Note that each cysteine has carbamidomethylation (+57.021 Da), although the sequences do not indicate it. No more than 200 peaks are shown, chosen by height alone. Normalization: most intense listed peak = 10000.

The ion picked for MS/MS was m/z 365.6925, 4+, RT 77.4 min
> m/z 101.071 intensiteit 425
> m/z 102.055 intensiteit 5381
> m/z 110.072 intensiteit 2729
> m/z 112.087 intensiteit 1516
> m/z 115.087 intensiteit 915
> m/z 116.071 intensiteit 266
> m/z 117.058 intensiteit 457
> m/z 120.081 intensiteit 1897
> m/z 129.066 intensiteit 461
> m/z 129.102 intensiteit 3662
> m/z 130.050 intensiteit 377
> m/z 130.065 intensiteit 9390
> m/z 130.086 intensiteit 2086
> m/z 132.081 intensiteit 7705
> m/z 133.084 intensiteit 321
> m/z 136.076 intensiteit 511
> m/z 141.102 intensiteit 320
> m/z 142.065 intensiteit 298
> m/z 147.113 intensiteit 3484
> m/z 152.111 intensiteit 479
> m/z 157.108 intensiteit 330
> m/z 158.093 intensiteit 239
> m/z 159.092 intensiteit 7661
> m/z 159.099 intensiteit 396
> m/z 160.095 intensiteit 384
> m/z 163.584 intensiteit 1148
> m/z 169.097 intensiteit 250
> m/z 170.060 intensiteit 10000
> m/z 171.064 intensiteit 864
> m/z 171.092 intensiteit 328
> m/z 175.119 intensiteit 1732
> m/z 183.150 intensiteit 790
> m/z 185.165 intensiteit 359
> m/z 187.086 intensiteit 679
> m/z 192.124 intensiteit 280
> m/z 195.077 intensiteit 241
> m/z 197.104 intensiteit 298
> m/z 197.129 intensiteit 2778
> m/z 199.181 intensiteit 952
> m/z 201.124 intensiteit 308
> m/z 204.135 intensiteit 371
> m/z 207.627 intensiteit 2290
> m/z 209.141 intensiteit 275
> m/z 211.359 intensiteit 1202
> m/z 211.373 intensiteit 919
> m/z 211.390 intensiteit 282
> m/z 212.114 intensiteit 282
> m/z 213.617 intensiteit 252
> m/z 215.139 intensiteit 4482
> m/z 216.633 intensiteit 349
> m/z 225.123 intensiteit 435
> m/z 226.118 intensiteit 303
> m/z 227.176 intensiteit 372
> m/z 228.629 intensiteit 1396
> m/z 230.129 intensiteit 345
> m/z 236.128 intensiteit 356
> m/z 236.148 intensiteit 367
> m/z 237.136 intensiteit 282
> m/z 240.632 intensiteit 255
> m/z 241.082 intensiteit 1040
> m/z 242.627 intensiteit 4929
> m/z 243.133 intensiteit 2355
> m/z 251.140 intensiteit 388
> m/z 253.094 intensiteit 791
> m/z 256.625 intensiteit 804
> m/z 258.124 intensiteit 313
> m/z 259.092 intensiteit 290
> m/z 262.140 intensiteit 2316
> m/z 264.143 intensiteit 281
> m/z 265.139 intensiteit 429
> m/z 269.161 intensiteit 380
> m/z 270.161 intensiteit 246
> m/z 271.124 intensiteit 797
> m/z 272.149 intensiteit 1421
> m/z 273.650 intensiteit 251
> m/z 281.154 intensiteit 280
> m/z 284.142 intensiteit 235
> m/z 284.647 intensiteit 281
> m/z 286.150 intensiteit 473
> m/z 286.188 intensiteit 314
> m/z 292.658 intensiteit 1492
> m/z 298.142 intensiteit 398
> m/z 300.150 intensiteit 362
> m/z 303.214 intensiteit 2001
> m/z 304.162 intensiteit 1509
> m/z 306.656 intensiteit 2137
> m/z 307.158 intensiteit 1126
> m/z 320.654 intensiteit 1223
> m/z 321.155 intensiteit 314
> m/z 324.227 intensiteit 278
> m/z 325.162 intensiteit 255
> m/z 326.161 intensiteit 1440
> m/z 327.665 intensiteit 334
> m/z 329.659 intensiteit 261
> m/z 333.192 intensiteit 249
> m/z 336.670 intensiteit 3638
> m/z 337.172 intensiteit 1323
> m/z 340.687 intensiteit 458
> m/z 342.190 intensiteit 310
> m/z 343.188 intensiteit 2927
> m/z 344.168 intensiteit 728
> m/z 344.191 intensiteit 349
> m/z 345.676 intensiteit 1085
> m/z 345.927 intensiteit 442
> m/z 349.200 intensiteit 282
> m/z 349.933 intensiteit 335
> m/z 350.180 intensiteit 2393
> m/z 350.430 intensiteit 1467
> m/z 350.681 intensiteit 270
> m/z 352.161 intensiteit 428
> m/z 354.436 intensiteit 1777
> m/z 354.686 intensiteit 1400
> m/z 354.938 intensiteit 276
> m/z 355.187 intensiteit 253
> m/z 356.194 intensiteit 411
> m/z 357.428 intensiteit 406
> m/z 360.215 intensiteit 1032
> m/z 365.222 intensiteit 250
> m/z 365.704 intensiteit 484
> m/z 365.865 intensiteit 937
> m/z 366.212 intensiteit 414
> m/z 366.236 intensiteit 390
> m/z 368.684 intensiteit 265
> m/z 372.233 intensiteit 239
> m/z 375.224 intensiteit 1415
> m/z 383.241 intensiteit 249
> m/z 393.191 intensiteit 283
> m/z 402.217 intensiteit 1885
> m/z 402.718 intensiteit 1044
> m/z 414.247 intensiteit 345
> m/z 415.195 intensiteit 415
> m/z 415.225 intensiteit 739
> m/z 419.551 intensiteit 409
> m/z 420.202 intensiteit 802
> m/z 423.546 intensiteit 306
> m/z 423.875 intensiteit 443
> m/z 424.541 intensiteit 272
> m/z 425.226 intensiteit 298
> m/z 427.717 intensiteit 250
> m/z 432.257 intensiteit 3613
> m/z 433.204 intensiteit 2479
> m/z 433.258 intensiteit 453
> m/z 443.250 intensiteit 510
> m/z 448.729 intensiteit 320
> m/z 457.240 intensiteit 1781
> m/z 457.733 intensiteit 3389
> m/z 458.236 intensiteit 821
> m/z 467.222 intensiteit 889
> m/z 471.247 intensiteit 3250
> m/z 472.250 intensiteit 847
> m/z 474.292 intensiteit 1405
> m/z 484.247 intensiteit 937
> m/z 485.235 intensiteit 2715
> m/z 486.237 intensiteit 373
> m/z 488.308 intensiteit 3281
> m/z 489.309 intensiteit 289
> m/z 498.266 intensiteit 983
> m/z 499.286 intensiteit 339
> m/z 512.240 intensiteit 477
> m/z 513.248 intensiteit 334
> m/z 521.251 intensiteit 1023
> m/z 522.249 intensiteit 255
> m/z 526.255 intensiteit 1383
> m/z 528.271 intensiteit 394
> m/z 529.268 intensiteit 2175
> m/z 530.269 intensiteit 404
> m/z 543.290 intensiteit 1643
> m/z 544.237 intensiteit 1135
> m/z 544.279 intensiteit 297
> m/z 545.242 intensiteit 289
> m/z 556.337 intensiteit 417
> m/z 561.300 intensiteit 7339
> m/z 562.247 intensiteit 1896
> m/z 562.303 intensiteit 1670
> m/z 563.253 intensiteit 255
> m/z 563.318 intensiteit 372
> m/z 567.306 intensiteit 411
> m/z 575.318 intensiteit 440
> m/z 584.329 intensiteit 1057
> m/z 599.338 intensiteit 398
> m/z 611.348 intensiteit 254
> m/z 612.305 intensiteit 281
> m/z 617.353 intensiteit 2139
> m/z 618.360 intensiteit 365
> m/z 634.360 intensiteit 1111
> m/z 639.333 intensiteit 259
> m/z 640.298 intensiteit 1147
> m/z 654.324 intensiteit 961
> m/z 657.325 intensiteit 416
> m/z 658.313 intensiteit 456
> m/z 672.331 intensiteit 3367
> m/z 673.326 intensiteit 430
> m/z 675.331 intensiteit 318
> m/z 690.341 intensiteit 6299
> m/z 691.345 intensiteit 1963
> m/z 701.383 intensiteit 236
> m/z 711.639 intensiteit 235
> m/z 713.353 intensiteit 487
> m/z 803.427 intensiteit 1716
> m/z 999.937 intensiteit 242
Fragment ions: 101.071 immonium Q; 102.055 immonium E; 112.087 immonium R-NH3; 129.102 y1-H2O; 130.086 y1-NH3; 147.113 y1; 152.111 y2^2; 159.092 immonium W; 160.095 immonium W iso1; 163.584 b2-NH3^2; 207.627 y3-H2O^2; 216.633 y3^2; 256.625 b3-NH3^2; 265.139 b3^2; 272.149 y4-H2O^2; 281.154 y4^2; 286.188 y2-NH3; 303.214 y2; 320.654 b4-NH3^2; 321.155 b4-NH3^2 iso1; 326.161 b2-NH3; 336.670 y5-H2O^2; 337.172 y5-H2O^2 iso1; 343.188 b2; 344.191 b2 iso1; 345.676 y5^2; 402.217 y6^2; 402.718 y6^2 iso1; 414.247 y3-H2O; 415.195 int EER; 425.226 y9^3; 432.257 y3; 433.258 y3 iso1; 457.240 y7-H2O^2; 457.733 y7-NH3^2; 458.236 y7-NH3^2 iso1; 471.247 int RWQ; 472.250 int RWQ iso1; 512.240 b3-NH3; 513.248 b3-NH3 iso1; 529.268 b3; 530.269 b3 iso1; 543.290 y4-H2O; 544.237 int EEER; 545.242 int EEER iso1; 561.300 y4; 562.303 y4 iso1; 584.329 int RWQL; 640.298 b4-NH3; 657.325 b4; 672.331 y5-H2O; 690.341 y5; 691.345 y5 iso1; 803.427 y6
Peptide call: WRWQLEEERK
Confidence: high
Other contenders: nothing close
Formula: C66H98N20O18 | Theoretical neutral mass: 1458.7368 Da | Cleavages seen: 9 of 9 | Taxon: Homo sapiens | Observed mass: 1458.741 Da

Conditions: The specimen is from Homo sapiens. Cleavage enzyme: trypsin. Frag. method: HCD.